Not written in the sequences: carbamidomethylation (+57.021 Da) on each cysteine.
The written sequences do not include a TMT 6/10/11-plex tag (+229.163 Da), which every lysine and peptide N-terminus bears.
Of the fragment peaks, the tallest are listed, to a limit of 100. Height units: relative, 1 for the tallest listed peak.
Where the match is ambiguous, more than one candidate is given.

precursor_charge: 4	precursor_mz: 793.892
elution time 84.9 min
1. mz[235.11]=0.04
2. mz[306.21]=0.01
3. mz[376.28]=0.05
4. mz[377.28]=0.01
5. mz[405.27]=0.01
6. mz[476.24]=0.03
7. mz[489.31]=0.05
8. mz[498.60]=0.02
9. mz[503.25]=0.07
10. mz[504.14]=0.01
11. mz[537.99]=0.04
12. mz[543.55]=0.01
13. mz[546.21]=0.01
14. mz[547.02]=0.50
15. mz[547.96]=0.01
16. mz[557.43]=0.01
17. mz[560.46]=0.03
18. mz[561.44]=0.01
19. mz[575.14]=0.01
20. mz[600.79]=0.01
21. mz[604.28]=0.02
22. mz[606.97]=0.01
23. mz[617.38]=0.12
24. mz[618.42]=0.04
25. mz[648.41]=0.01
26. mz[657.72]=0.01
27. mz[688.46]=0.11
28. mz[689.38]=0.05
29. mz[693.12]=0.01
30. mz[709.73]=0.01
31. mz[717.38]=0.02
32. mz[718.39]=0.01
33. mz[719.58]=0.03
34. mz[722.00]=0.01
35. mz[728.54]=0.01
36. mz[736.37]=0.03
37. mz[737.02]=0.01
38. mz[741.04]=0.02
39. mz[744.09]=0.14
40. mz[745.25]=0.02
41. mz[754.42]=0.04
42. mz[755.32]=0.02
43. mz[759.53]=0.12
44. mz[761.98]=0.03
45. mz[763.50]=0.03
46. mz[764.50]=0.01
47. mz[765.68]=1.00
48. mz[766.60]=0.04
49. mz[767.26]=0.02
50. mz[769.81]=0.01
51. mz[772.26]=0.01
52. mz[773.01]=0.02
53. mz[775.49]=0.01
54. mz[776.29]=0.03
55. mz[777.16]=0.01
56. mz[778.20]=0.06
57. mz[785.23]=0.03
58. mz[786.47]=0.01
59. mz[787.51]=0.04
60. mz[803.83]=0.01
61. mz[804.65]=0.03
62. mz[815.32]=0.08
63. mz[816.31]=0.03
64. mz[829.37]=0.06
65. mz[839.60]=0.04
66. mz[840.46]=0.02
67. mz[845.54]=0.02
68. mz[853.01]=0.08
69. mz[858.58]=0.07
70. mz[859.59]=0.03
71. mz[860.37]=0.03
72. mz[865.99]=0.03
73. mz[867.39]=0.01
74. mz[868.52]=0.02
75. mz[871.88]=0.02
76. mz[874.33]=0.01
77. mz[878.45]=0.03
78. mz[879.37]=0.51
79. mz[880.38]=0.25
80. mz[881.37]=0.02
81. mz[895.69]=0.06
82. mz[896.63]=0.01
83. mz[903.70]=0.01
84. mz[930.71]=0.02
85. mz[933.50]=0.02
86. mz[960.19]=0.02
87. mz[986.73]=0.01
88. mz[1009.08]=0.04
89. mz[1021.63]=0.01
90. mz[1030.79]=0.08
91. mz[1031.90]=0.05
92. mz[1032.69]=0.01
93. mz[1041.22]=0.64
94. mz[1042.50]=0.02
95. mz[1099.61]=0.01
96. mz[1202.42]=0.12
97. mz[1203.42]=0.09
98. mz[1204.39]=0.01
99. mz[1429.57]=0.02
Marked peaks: y1 +K (376.28), y2 +L (489.31), y3 +A (560.46), y4 +G (617.38), y5 +A (688.46), y6 +V (787.51), y7 +A (858.58), y9 2+ +PH (547.02), y14 2+ (865.99), y19 3+ (765.68), b6 (879.37), b16 2+ (1041.22), y19-H2O 3+ (759.53), a5 (736.37), y1 isotope (377.28), y3 isotope (561.44), y4 isotope (618.42), y5 isotope (689.38), y7 isotope (859.59), b6 isotope (880.38)
Matches: {"QTM(ox)ASDPHSLEEFCSDPHAVAGALK": "secure"}
Molecular formula: C130[13C]8H216N34[15N]2O45S2
Theoretical neutral mass: 3171.5371 Da
Order not shown by the fragments: Q1-D6, P7-E11, E12-D16, P17-H18

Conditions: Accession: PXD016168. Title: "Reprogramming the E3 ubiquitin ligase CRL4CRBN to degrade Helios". The sample was sourced from Homo sapiens. Recorded for this sample: run type: fraction series; strain: Jurkat; material: cells; health: T-cell acute lymphoblastic leukemia cell line; time: 4 hours; tmt channels: vehicle (DMSO) x3, ALV1 1 µM, ALV2 1 µM; fraction: 2. enzyme=trypsin. Acquisition details: instrument Orbitrap Fusion Lumos, fragmentation CID. Expect fragment mass errors of up to 0.5 m/z.